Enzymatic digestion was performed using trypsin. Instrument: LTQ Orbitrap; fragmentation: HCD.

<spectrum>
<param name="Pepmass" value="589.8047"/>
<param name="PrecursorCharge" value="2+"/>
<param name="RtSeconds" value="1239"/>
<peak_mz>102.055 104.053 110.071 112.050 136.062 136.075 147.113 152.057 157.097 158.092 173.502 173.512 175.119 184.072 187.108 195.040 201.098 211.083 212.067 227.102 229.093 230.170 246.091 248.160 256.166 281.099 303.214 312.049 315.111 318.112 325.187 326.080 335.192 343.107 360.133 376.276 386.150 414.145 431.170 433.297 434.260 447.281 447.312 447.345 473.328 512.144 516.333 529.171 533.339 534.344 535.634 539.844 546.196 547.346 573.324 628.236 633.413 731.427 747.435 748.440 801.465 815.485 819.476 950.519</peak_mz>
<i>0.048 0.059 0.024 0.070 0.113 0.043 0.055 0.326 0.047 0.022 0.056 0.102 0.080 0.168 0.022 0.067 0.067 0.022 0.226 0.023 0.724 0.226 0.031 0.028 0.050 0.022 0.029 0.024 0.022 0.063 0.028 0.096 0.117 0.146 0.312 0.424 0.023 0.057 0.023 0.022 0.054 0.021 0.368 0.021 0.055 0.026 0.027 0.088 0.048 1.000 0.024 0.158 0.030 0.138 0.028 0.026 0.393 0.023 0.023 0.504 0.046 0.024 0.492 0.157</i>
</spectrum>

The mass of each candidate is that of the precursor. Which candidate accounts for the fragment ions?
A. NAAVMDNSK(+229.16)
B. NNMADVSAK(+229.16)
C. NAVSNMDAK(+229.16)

Best fit: B
Tally of matched b and y ions: 1 for A, 11 for B and 2 for C.

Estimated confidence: firm, 99%
Explained peaks: 104.053 [immonium M]; 187.108 [internal VS]; 201.098 [a2]; 211.083 [b2-18]; 212.067 [b2-17]; 229.093 [b2]; 230.170 [cleaved tag]; 246.091 [internal NM]; 318.112 [internal MAD]; 343.107 [b3-17]; 360.133 [b3]; 376.276 [y1]; 414.145 [b4-17]; 431.170 [b4]; 447.312 [y2]; 516.333 [y3-18]; 529.171 [b5-17]; 534.344 [y3]; 546.196 [b5]; 628.236 [b6-17]; 633.413 [y4]; 748.440 [y5]; 801.465 [y6-18]; 819.476 [y6]; 950.519 [y7]